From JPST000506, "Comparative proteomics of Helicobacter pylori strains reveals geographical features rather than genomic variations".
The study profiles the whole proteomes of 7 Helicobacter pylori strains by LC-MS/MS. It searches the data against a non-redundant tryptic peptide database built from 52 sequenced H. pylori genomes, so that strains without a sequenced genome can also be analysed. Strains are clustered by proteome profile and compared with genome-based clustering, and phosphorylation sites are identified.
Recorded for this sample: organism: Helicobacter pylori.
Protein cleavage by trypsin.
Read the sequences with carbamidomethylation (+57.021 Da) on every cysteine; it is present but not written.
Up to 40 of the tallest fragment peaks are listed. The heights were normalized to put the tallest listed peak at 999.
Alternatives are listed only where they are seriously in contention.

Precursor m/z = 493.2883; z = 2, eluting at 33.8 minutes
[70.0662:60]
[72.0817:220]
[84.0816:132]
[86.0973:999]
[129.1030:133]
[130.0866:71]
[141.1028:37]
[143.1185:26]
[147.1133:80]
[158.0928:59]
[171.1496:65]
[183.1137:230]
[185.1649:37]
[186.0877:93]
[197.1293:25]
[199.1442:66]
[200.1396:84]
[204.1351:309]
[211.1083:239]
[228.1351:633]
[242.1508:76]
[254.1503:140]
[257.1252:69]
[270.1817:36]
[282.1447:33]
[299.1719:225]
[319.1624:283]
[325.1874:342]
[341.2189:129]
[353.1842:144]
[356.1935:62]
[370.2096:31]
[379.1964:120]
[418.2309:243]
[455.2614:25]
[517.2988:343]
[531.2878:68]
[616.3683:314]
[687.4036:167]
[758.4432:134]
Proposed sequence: LNAAVVVDGK
Reliability: 99%
Alternative assignments: none
Mods: none | Molecular formula: C43H76N12O14 | Theoretical neutral mass: 984.5604 Da | Error: +1.7 ppm | Intensity explained: 83% | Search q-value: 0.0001 | Observed mass: 984.562 Da
Fragment assignments: imm(V) at 72.0817, imm(K-NH3) at 84.0816, imm(L/I) at 86.0973, y1-H2O at 129.1030, y1-NH3 at 130.0866, y1 at 147.1133, NA-CO internal at 158.0928, VV-CO internal at 171.1496, NA internal at 186.0877, VV internal at 199.1442, a2 at 200.1396, y2 at 204.1351, b2-NH3 at 211.1083, b2 at 228.1351, AAV internal at 242.1508, NAA internal at 257.1252, AVV internal at 270.1817, b3-NH3 at 282.1447, b3 at 299.1719, y3 at 319.1624, AAVV internal at 341.2189, b4-NH3 at 353.1842, NAAV internal at 356.1935, b4 at 370.2096, y4 at 418.2309, y5 at 517.2988, y6 at 616.3683, y7 at 687.4036, y8 at 758.4432